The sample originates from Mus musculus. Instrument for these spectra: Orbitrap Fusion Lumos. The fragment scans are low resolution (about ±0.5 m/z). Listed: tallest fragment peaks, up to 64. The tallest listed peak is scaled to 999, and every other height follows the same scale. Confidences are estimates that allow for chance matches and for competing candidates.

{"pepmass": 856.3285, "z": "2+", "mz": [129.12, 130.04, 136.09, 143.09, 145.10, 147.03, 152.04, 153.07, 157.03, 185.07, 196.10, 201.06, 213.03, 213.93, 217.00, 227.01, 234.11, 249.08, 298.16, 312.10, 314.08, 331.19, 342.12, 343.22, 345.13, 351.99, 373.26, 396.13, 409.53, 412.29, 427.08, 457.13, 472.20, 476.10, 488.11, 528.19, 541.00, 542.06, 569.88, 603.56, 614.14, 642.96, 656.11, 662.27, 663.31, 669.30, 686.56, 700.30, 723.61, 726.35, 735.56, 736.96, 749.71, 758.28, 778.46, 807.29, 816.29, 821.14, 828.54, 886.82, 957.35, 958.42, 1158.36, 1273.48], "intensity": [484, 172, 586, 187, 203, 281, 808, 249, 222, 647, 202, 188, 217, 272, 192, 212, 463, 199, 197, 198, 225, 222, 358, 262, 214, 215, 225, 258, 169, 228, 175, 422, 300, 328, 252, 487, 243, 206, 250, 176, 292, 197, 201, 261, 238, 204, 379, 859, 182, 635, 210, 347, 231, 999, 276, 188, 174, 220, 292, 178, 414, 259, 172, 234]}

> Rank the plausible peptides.
DPEDAEEQPMEVS[+79.9663]R (99%)

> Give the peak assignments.
157.03	y_1-H2O
185.07	a_2
213.03	b_2
314.08	a_3
342.12	y_2 or b_3
457.13	b_4
472.20	y_4-H3PO4
528.19	b_5
700.30	y_6-H3PO4
807.29	prec-H3PO4^2+
828.54	y_7-H3PO4
957.35	y_8-H3PO4
958.42	y_8-H3PO4 isotope